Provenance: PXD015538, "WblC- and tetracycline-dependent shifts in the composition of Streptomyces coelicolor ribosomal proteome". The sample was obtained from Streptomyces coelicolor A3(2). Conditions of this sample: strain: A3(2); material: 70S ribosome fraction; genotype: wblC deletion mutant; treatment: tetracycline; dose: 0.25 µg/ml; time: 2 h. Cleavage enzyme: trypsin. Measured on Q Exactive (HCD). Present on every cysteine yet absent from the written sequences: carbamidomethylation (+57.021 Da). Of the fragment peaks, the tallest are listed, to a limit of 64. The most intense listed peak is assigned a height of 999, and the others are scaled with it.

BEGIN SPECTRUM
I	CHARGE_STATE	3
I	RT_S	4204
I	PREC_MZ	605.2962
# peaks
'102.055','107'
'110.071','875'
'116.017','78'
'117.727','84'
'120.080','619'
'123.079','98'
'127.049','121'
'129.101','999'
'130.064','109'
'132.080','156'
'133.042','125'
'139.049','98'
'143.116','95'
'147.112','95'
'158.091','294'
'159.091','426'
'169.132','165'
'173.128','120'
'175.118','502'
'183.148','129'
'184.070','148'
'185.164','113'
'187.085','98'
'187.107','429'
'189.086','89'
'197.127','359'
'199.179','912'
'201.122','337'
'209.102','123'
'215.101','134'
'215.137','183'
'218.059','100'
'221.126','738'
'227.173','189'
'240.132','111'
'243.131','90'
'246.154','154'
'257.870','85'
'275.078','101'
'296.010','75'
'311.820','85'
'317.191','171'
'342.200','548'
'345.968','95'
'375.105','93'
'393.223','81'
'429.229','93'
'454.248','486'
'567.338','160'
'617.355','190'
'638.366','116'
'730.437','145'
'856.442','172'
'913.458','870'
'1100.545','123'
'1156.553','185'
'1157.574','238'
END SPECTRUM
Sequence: LLDVGCGWGSMAIHAAR (0.99)
Mass error: -5.3 ppm
Share of listed intensity explained: 52%
Bond coverage: 11 of 16
Order not fixed by the main ion series: V4-C6, G7-W8, S10-M11
Fragment assignments:
imm. H 110.071
imm. C(cam) 133.042
y1-17 158.091
imm. W 159.091
y1 175.118
int(DV-28) 187.107
a2 199.179
int(HA) 209.102
int(DV) 215.101
int(GC) 218.059
b2 227.173
y2 246.154
int(GCG) 275.078
y3 317.191
b3 342.200
int(AIHA) 393.223
y4 454.248
y5 567.338
y6 638.366
y8 856.442
y9 913.458
y11 1156.553